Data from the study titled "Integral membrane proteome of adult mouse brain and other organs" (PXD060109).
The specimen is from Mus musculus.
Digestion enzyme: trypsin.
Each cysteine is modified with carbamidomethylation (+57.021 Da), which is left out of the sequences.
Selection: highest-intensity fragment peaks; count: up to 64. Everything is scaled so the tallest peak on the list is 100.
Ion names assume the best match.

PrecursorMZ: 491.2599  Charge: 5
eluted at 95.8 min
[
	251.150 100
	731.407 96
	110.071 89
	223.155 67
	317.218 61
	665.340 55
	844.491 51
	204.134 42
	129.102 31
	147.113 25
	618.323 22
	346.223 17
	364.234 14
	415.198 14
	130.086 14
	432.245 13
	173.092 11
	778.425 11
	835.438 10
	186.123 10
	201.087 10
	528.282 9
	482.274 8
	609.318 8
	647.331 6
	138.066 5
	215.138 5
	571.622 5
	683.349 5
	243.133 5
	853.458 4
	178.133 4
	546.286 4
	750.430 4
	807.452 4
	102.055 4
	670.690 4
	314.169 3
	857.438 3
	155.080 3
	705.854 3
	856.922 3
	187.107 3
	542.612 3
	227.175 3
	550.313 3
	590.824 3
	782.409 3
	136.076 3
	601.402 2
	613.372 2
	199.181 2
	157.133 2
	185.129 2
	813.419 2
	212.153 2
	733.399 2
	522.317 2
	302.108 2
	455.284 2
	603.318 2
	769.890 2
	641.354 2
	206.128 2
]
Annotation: 102.055: E immonium | 110.071: H immonium | 173.092: a2 | 201.087: b2 | 314.169: b3 | 528.282: y4-H2O | 542.612: y14^3+ | 546.286: y4 | 571.622: y15^3+ | 590.824: y10^2+ | 609.318: y16^3+ | 665.340: y5-H2O | 670.690: y18^3+ | 683.349: y5 | 705.854: y12^2+ | 769.890: y13^2+ | 782.409: y6 | 813.419: y14^2+ | 856.922: y15^2+
Peptide: AELEALLSSKDDVGKNVHELER
Confidence: 0.99
Mods: none
Elemental formula: C104H174N30O38
Precursor error: +1.1 ppm
Matched intensity: 25%
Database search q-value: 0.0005
Protein match: Myosin-14 (Myh14, Q6URW6)
Residues: 1532-1553
Neutral mass: 2451.263 Da
Order taken from the database: A1-E2, A5-L6, V13-N16, E19-R22
Probable second peptide in the scan: HLLWDLGK [z=2] - 147.113: y1 | 204.134: y2 | 251.150: b2 | 317.218: y3 | 364.234: b3 | 432.245: y4 | 550.313: b4 | 618.323: y5 | 731.407: y6 | 778.425: b6 | 835.438: b7 | 844.491: y7